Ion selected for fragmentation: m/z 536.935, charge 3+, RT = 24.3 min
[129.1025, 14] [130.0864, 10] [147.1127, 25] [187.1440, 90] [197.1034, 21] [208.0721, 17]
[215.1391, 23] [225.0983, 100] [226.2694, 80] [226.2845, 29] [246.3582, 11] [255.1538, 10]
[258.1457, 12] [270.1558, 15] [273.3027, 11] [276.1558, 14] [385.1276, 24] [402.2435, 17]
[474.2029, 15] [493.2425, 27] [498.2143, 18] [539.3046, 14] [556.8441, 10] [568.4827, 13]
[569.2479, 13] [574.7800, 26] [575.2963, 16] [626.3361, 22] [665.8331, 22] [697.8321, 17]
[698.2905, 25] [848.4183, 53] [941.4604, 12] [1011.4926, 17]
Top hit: TIVM(+15.99)HANEASHVQR
Confidence: 90%
PTMs: oxidation on M4
Elemental formula: C66H109N23O22S
Explained intensity: 31%
Backbone bonds with an ion: 6 of 13
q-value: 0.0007
Taxon: Chlamydomonas reinhardtii
Precursor neutral mass: 1607.783 Da
Residues whose order the peaks leave open: T1-I2, V3-M4, A6-A9, V12-R14
Peak annotations:
402.2435: y3 +VQR
539.3046: y4 +H
270.1558: y4²⁺
626.3361: y5 +S
1011.4926: y9
574.7800: y10²⁺ +H
697.8321: y12²⁺ +VM(+15.99)
215.1391: b2 +TI
665.8331: y12-CH4SO²⁺
187.1440: a2

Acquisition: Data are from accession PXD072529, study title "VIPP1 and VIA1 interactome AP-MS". Species in the dataset: Synechocystis sp. PCC 6803 and Chlamydomonas reinhardtii. Protease used: trypsin. Ions fragmented via HCD.